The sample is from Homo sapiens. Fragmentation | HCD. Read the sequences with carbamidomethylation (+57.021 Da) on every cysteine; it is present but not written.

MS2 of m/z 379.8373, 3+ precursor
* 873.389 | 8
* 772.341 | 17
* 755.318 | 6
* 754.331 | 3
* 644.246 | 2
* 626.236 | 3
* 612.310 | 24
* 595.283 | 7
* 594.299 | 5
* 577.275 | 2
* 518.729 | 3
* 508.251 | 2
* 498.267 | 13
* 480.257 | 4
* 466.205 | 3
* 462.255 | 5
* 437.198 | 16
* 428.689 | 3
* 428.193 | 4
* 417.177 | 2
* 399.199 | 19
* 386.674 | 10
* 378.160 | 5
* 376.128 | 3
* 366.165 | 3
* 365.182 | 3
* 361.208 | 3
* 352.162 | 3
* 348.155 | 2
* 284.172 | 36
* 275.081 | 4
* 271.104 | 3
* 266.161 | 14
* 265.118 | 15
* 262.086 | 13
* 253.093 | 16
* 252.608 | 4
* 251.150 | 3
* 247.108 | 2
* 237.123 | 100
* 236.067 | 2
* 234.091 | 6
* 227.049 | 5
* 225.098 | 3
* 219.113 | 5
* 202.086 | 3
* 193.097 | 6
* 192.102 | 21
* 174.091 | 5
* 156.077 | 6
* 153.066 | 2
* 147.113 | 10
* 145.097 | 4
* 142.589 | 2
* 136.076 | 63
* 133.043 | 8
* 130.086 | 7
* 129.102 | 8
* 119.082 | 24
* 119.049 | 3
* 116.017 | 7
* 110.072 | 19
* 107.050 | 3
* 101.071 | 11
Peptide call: TYTCNVDHK (confidence 0.99)
Monoisotopic mass: 1136.4921 Da | Matched intensity: 78%
Explained peaks: 237.123 [a2] | 136.076 [imm Y] | 284.172 [y2] | 612.310 [y5] | 399.199 [y3] | 110.072 [imm H] | 772.341 [y6] | 437.198 [y7++] | 253.093 [int(DH)] | 265.118 [b2] | 266.161 [y2-H2O] | 262.086 [int(TC)] | 498.267 [y4] | 147.113 [y1] | 386.674 [y6++] | 129.102 [y1-H2O] | 873.389 [y7] | 133.043 [imm C(cam)] | 130.086 [y1-NH3] | 595.283 [y5-NH3] | 755.318 [y6-NH3] | 234.091 [int(TC-CO)] | 594.299 [y5-H2O] | 378.160 [y6-NH3++] | 275.081 [int(CN)] | 480.257 [y4-H2O] | 428.193 [y7-H2O++] | 352.162 [int(VDH)] | 754.331 [y6-H2O] | 225.098 [int(DH-CO)] | 376.128 [int(TCN)] | 466.205 [int(NVDH)] | 366.165 [b3] | 428.689 [y7-NH3++] | 518.729 [y8++] | 247.108 [b2-H2O] | 348.155 [b3-H2O] | 142.589 [y2++]